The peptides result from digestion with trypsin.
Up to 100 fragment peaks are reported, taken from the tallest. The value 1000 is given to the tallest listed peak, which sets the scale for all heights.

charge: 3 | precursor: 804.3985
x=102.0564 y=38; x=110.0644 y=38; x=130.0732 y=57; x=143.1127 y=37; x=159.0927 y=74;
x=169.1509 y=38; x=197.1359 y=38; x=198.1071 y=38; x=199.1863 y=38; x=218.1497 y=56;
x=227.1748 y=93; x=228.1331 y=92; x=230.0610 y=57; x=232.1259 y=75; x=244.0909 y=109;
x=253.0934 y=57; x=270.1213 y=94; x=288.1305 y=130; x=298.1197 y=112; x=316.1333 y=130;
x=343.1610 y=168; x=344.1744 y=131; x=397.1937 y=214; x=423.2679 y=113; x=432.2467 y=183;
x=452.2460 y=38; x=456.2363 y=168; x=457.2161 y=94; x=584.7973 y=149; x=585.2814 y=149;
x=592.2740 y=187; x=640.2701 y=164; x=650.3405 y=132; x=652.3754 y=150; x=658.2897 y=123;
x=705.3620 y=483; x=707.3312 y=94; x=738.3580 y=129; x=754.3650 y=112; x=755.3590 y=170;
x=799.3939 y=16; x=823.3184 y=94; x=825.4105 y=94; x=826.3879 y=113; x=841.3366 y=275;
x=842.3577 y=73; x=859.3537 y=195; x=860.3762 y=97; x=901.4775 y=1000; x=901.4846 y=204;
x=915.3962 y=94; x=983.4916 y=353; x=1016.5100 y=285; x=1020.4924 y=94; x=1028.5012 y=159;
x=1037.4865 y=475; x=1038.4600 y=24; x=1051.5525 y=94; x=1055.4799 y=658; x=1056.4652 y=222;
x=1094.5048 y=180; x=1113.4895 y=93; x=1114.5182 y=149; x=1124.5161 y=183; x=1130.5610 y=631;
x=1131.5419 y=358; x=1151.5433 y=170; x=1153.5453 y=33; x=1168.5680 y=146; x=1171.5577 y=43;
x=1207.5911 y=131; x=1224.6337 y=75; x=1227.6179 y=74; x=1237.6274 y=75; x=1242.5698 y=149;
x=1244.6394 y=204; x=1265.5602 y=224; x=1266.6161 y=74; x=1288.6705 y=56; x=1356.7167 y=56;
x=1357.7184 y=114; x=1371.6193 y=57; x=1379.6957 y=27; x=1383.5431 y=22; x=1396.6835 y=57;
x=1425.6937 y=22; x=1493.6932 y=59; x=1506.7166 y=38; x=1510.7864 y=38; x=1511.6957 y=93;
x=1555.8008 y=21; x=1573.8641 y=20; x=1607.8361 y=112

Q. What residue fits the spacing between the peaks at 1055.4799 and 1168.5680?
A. The gap is 113.0881, which matches leucine or isoleucine (L/I), residue mass 113.0841.

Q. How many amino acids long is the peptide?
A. 21 amino acid residues.

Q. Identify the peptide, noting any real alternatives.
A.
1. EWVDQNSPVLLNDPVLC[Carbamidomethyl]DVAK: 99%

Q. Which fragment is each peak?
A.
218.15,y2
432.25,y4
592.27,y5
705.36,y6
901.48,y8
1016.51,y9
1130.56,y10
1356.72,y12
316.13,b2
658.29,b5
859.35,b7
1055.48,b9
1168.57,b10
344.17,y6-H2O²⁺
298.12,b2-H2O
397.19,b3-H2O
640.27,b5-H2O
841.34,b7-H2O
1037.49,b9-H2O
1038.46,b9-NH3
1151.54,b10-NH3
1493.69,b13-NH3
102.06,a1
288.13,a2
227.17,int LL
228.13,int LN
343.16,int VDQ
159.09,imm(W)

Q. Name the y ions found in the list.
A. y2, y4, y5, y6, y8, y9, y10 and y12.

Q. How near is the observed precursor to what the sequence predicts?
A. Referenced to the computed m/z of 804.4019, the error is -4.2 ppm.

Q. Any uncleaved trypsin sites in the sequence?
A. No missed cleavages.

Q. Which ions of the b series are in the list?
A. b2, b5, b7, b9 and b10.